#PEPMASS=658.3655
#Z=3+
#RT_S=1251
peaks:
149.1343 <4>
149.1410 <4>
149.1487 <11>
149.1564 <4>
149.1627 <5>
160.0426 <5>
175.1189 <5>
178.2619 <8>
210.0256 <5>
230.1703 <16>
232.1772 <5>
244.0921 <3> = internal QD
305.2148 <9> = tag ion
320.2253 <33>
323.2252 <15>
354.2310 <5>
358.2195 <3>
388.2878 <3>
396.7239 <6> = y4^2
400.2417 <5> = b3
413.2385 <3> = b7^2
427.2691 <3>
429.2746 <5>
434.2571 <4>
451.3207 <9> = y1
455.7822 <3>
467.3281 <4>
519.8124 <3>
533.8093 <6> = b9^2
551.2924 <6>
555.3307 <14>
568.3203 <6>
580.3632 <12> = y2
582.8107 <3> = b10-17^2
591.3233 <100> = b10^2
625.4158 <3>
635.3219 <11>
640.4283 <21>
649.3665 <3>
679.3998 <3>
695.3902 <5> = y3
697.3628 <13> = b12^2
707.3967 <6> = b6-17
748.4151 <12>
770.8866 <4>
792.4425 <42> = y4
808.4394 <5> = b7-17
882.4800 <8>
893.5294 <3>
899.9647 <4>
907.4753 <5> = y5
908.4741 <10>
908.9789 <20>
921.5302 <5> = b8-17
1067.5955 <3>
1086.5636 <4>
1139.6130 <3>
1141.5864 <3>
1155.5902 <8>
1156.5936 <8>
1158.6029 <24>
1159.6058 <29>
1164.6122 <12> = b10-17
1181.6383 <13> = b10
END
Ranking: {"SRRPQVTLQDPDEK[+304.2071]": "99%"}
Calculated mass: 1972.0662 Da
Error: +4.3 ppm
Matched intensity: 42%
Bonds covered: 7 of 13
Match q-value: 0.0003
Protein match: NADH-cytochrome b5 reductase 1 (Cyb5r1, Q9DB73)

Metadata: The origin of the sample is Mus musculus. Conditions of this sample: material: heart. Digestion: trypsin. MS2 spectra: HCD, acquired on Orbitrap Fusion Lumos.